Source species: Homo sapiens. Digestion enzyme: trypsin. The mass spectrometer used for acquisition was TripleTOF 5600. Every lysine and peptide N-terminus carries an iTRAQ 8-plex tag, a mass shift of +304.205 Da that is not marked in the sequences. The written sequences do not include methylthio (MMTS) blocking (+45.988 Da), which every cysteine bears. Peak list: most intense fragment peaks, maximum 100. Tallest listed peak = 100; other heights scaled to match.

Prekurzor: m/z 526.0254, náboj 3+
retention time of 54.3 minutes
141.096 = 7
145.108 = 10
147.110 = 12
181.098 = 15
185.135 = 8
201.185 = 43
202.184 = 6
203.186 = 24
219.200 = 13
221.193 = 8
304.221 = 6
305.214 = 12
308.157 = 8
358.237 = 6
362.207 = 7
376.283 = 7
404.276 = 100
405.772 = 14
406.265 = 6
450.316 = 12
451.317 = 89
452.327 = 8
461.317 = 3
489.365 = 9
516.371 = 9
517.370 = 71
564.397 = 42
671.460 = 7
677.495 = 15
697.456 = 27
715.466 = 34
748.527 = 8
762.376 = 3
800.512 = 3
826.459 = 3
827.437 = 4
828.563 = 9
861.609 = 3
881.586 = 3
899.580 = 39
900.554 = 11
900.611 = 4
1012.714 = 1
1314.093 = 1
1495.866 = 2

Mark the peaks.
451.317	y1+
564.397	y2+
677.495	y3+
748.527	y4+
861.609	y5+
404.276	b1+
517.370	b2+
715.466	b4+
828.563	b5+
899.580	b6+
697.456	b4-H2O+
881.586	b6-H2O+
376.283	a1+
489.365	a2+
305.214	cleaved tag

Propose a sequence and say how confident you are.
VIPTLALLK
Estimated confidence: 99%
Next best: none